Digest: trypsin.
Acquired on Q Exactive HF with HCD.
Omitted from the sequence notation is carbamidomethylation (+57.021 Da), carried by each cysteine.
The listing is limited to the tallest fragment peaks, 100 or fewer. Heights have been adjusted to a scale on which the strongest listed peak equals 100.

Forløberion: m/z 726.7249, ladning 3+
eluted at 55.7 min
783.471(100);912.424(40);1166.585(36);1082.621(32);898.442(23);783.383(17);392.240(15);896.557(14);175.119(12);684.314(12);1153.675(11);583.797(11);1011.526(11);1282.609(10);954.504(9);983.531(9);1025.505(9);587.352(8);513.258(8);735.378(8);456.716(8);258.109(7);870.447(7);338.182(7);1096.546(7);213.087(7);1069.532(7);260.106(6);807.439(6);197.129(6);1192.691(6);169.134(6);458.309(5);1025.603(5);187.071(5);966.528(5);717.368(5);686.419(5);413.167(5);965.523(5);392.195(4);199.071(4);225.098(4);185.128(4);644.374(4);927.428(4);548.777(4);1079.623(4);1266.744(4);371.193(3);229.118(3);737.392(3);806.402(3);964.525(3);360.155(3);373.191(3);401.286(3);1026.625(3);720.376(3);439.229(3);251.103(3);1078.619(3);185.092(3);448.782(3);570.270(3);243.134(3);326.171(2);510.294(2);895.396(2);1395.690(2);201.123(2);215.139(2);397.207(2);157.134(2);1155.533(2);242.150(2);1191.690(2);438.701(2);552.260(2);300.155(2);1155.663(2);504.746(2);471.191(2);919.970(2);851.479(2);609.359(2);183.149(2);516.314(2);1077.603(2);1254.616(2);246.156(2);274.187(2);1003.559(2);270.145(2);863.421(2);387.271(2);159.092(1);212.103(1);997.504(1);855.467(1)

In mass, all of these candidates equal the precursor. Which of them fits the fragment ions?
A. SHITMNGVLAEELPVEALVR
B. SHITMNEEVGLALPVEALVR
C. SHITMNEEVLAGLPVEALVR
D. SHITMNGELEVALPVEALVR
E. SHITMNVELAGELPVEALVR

E
Ion matches (b and y): 18 for A, 17 for B, 17 for C, 17 for D and 28 for E.

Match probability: 99%
Peak identities: y1 (175.119) | y2 (274.187) | y3 (387.271) | y4 (458.309) | y5 (587.352) | y6 (686.419) | y7 (783.471) | y7^2+ (392.240) | y8 (896.557) | y8^2+ (448.782) | y9 (1025.603) | y10 (1082.621) | y12 (1266.744) | b2 (225.098) | b3 (338.182) | b4 (439.229) | b5 (570.270) | b6 (684.314) | b7 (783.383) | b7^2+ (392.195) | b8 (912.424) | b8^2+ (456.716) | b9 (1025.505) | b9^2+ (513.258) | b10 (1096.546) | b10^2+ (548.777) | b12 (1282.609) | b13 (1395.690) | b5-H2O (552.260) | b8-NH3 (895.396) | b9-NH3^2+ (504.746) | a12 (1254.616) | int. LA-CO (157.134) | int. PV-CO (169.134) | int. LA (185.128) | int. GE (187.071) | int. PV (197.129) | int. VE-CO (201.123) | int. IT (215.139) | int. VE (229.118) | int. LAG (242.150) | int. EL (243.134) | int. AGE (258.109) | int. GEL (300.155) | int. PVE (326.171) | int. ELAG (371.193) | int. GELP (397.207) | int. PVEAL (510.294) | int. PVEALV (609.359)